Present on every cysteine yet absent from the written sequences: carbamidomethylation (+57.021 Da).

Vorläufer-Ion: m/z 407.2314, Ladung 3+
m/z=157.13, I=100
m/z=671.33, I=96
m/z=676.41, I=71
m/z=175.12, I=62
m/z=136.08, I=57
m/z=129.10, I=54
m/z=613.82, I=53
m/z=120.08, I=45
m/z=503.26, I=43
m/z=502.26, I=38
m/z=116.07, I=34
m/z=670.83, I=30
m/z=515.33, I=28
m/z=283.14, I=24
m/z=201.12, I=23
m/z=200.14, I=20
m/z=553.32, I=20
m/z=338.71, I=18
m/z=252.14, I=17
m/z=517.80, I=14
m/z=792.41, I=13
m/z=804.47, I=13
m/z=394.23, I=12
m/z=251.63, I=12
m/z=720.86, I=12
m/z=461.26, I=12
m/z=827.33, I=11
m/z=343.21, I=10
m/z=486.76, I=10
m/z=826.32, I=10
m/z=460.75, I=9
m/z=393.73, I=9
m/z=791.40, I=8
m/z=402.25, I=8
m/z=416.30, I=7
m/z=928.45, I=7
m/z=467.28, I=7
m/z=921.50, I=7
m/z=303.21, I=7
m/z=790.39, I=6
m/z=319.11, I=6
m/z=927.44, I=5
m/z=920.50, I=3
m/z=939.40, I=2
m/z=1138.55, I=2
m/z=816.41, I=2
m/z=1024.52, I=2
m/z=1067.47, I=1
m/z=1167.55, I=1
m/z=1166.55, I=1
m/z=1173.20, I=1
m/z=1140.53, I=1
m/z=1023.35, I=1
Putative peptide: STNLQPYIKR - 98%
PTMs: none
Calculated mass: 1218.6721 Da
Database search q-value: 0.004
Species: Homo sapiens
Order taken from the database: S1-L4, P6-Y7
What each peak is: 136.08 is Imm-Y; 175.12 is y1+; 200.14 is y3-NH3++; 303.21 is y2+; 338.71 is y5++; 394.23 is y6-NH3++; 416.30 is y3+; 502.26 is internal LQPY; 676.41 is y5+; 804.47 is y6+

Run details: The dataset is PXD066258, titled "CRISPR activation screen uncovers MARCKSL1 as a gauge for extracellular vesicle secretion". The sample was prepared from Homo sapiens. Protein digestion was performed with trypsin. The fragmentation method was HCD.